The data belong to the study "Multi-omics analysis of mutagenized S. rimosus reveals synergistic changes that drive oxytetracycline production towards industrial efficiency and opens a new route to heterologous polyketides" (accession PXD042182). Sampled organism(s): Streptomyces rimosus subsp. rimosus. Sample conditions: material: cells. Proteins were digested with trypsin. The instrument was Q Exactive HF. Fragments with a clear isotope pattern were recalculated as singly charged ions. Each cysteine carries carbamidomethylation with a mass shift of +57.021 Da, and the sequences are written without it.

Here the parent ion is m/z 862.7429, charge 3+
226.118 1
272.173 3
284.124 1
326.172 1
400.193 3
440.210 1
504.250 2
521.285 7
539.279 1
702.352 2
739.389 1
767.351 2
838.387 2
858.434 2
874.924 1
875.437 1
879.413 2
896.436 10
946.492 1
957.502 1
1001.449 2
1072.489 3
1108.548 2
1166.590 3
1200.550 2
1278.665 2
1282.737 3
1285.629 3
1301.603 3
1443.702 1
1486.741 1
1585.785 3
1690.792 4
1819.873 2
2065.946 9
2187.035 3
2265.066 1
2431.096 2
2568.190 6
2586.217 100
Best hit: RQDRPQDFLETGAAYAMDAAGFR
How sure: 99%
Molecular formula: C111H168N34O36S | Calculated mass: 2585.2081 Da | Precursor mass error: -0.5 ppm | Share of listed intensity explained: 83% | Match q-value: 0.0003 | Protein match: N-acylneuraminate cytidylyltransferase (neuA, A0ABY3YZH3) | Residues: 178-200 | Protein's organism: Streptomyces rimosus | Stretches of unproven order: R1-D3, R4-D7, F8-E10, M17-D18, A19-G21, F22-R23
Interpreted peaks: [(521.285, "y5"), (767.351, "y7"), (838.387, "y8"), (1001.449, "y9"), (1072.489, "y10"), (1200.550, "y12"), (1301.603, "y13"), (1690.792, "y16"), (2187.035, "y20"), (400.193, "b3"), (896.436, "b7"), (1285.629, "b10"), (1443.702, "b12"), (1585.785, "b14"), (874.924, "b15++"), (1819.873, "b16"), (2065.946, "b18"), (2265.066, "b21"), (879.413, "b7-NH3"), (440.210, "b7-NH3++"), (2586.217, "precursor"), (504.250, "int QDFL")]